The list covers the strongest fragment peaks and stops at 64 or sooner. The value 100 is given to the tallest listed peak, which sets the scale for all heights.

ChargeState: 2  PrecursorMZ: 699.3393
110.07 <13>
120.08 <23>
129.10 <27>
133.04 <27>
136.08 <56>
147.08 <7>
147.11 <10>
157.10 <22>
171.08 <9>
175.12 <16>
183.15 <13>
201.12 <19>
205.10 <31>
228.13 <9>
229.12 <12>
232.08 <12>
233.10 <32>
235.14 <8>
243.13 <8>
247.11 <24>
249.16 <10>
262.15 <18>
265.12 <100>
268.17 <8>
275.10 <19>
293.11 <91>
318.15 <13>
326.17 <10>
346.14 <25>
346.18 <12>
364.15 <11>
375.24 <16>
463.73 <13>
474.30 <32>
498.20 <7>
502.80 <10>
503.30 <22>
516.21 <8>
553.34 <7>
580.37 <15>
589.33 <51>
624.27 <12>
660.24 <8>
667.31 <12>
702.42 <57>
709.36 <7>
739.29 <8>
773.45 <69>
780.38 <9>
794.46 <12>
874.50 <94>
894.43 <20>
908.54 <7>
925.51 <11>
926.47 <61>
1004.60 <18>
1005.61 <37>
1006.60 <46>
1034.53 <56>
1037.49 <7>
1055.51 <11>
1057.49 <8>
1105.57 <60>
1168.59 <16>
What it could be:
- EYAC[Carbamidomethyl]TAIDVISR (prob. 99%)
PTMs: carbamidomethylation on C4
Calculated mass: 1396.6657 Da
Precursor error: -1.2 ppm
Explained intensity: 55%
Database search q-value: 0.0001
Taxon: Danio rerio
Order taken from the database: E1-Y2
Peak assignments: imm(C(cam)) at 133.04 | imm(Y) at 136.08 | y1 at 175.12 | internal IS at 201.12 | internal ID at 229.12 | internal AC[Carbamidomethyl] at 232.08 | y2 at 262.15 | a2 at 265.12 | b2-H2O at 275.10 | b2 at 293.11 | b3-H2O at 346.14 | b3 at 364.15 | y3 at 375.24 | y4 at 474.30 | y5 at 589.33 | y6 at 702.42 | y7 at 773.45 | y8 at 874.50 | y9 at 1034.53 | y10 at 1105.57

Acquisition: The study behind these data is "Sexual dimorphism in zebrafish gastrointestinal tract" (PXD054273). Sample: Danio rerio. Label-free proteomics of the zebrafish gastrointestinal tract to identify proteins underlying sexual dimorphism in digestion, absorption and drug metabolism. The sample: material: gastrointestinal tract. Enzyme used for proteolysis: trypsin. The peptide ions were fragmented by HCD; the mass spectrometer was Q Exactive HF.